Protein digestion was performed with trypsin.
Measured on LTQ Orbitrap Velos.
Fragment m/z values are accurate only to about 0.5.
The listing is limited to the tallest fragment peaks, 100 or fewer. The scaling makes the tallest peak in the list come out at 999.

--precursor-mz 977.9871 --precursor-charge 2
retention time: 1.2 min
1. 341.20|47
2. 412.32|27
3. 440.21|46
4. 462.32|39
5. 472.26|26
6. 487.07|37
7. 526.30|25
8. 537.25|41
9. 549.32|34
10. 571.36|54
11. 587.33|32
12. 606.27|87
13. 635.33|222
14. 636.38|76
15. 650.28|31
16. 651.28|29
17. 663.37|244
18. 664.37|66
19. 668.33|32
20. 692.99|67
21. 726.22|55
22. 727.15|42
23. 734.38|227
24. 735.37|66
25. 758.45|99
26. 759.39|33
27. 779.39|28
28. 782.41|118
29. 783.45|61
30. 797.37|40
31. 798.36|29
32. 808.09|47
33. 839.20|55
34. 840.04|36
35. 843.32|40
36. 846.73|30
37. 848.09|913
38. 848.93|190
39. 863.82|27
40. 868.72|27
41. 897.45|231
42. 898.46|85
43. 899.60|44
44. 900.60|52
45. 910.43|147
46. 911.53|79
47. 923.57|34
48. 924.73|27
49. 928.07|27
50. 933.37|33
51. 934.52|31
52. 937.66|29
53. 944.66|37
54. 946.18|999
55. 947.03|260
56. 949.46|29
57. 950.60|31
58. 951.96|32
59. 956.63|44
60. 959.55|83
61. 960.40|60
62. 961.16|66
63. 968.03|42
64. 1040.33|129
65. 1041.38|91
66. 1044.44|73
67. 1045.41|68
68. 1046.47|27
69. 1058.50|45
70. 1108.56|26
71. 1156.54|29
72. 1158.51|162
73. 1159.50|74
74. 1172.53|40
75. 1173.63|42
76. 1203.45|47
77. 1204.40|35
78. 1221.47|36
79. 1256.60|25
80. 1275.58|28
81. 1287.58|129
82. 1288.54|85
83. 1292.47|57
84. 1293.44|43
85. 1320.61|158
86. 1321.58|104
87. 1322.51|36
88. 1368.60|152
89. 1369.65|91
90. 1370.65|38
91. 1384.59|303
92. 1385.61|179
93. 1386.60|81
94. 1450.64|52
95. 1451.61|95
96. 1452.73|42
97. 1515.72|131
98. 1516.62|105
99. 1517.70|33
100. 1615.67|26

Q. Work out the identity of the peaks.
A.
y5: 635.33
y6: 782.41
y7: 910.43
y9: 1172.53
y10: 1287.58
y11: 1384.59
y12: 1515.72
y12(2+): 758.45
y16(2+): 949.46
b4: 341.20
b5: 440.21
b6: 571.36
b7: 668.33
b11: 1173.63
b12: 1320.61
b7-H2O: 650.28
b11-NH3: 1156.54
a5: 412.32
y5 isotope: 636.38
y7 isotope: 911.53
y10 isotope: 1288.54
b12 isotope: 1321.58
y11 isotope: 1385.61
y12 isotope: 1516.62

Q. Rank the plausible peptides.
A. GVLAVMPDM(ox)DKFPYTVR, very high

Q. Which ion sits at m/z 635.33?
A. You are looking at y5 at m/z 635.33, which corresponds to the last 5 residues (PYTVR), charge 1+.